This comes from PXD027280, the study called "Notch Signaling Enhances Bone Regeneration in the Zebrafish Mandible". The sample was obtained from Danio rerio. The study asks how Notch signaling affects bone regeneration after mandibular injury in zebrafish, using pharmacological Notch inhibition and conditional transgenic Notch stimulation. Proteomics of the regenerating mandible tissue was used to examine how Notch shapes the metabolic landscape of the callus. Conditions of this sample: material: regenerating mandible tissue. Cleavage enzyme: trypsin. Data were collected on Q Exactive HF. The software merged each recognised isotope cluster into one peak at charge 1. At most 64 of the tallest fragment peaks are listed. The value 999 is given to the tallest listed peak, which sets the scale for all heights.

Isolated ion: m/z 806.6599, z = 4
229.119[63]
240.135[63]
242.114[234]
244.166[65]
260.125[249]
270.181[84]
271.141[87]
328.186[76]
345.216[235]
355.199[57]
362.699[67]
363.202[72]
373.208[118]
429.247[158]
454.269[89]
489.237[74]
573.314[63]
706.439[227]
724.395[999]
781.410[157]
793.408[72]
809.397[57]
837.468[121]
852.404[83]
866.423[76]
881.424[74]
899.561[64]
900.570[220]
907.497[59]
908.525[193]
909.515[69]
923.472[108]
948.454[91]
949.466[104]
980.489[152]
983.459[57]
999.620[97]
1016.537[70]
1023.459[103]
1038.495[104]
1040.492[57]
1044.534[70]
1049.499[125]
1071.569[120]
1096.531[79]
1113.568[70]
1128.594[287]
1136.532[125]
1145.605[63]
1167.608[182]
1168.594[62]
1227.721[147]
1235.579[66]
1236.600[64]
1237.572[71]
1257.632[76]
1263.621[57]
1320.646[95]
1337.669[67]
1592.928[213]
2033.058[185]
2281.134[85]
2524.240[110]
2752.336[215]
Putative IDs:
- TTGIVLDAGDGVTH(+57.02)NVPVYEGYALPHAIMR (prob. 25%)
- TTGIVLDAGD(+57.02)GVTHNVPVYEGYALPHAIMR (prob. 5%)
- TTGIVLD(+57.02)AGDGVTHNVPVYEGYALPHAIMR (prob. 5%)
The doubt is over which residue is modified.
Measured neutral mass: 3222.610 Da
Identified fragments, assuming the first:
  242.114 b3-H2O
  260.125 b3
  270.181 int(GIV)
  328.186 int(VLD)
  355.199 b4-H2O
  362.699 y6++
  373.208 b4
  454.269 b5-H2O
  489.237 int(PVYE)
  724.395 y6
  837.468 y7
  908.525 y8
  1071.569 y9
  1128.594 y10
  1257.632 y11
  2281.134 y20
  2524.240 y23
  2752.336 y25